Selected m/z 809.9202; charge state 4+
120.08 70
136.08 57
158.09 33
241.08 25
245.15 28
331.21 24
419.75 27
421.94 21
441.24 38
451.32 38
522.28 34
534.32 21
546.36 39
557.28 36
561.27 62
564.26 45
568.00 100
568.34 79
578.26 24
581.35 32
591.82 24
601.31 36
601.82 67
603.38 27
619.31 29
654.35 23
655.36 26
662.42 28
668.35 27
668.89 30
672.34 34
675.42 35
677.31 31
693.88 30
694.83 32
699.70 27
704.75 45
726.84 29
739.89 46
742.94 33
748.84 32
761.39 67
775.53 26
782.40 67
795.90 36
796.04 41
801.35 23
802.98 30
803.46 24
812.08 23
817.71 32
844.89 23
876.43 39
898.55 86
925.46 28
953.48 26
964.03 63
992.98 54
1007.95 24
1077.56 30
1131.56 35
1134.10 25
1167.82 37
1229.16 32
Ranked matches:
1) (tmtpro)-AGLQEGDQVLAVN(deam)DVDFQDIEHSK(tmtpro), probability 45%
Measured neutral mass: 3235.652 Da
Ions assigned: 120.08: imm. F, 451.32: y1, 546.36: b3, 654.35: y8++, 675.42: y3, 761.39: y10++, 803.46: b5, 812.08: y19+++, 876.43: y12++, 1131.56: y17++

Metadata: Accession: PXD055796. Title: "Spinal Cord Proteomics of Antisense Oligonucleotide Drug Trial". The origin of the sample is Homo sapiens. Recorded for this sample: run type: fraction series; material: spinal cord tissue; extract: high-pH reversed-phase peptide fraction; fraction: 55. Enzyme: trypsin. Acquired on Orbitrap Astral with HCD.